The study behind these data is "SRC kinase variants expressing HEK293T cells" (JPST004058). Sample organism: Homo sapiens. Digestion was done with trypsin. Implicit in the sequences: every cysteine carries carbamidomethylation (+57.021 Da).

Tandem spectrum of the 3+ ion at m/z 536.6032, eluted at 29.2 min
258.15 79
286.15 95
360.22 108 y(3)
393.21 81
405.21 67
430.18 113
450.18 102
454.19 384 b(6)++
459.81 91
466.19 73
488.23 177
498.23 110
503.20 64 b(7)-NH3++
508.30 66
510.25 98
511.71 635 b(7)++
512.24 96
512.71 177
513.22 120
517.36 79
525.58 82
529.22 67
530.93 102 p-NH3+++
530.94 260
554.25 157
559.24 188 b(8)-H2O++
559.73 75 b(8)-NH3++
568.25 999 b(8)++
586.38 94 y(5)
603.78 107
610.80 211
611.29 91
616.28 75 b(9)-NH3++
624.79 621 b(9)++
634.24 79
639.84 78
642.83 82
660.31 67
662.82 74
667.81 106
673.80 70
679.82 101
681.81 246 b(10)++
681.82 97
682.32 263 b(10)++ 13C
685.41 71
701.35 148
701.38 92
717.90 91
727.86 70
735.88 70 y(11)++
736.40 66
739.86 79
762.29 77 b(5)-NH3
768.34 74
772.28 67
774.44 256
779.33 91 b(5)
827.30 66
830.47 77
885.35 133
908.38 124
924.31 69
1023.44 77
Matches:
#1 HLREY[+79.9663]QDLLNVK: near certain
Calculated mass: 1606.7869 Da
Error: +0.6 ppm
Cleavages seen: 7 of 11
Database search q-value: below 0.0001
Neutral mass: 1606.788 Da
Stretches of unproven order: L2-Y5, V11-K12